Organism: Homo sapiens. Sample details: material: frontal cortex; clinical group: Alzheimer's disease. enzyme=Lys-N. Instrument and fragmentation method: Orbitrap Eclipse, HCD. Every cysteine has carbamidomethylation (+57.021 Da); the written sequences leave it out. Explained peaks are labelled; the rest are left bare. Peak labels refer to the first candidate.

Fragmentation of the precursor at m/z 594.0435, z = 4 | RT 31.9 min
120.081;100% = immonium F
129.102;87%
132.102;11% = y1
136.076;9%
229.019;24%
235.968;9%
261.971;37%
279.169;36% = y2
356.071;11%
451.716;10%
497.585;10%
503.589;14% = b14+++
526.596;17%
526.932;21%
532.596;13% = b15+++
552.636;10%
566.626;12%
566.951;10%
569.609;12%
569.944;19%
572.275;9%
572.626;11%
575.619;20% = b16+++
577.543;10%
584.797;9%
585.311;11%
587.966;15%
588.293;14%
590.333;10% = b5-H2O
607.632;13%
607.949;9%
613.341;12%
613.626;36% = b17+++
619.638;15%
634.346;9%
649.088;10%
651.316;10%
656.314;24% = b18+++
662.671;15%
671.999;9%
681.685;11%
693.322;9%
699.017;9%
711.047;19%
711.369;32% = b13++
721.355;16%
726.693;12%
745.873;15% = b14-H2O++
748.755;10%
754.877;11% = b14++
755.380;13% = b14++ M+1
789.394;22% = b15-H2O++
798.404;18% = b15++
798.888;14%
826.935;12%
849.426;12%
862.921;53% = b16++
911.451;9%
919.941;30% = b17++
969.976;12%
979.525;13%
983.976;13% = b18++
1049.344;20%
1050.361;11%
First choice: KREPPSPQGRSSNSSENQQFL (prob. 0.90)
Molecular formula: C98H157N33O36
Calculated mass: 2372.1469 Da
Precursor error: -0.8 ppm
Explained intensity: 41%
Backbone bonds with an ion: 8 of 20
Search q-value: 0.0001
Protein match: MAP kinase-activating death domain protein (MADD, Q8WXG6)
Residues: 925-945
Protein's organism: Homo sapiens
Order not shown by the fragments: K1-N13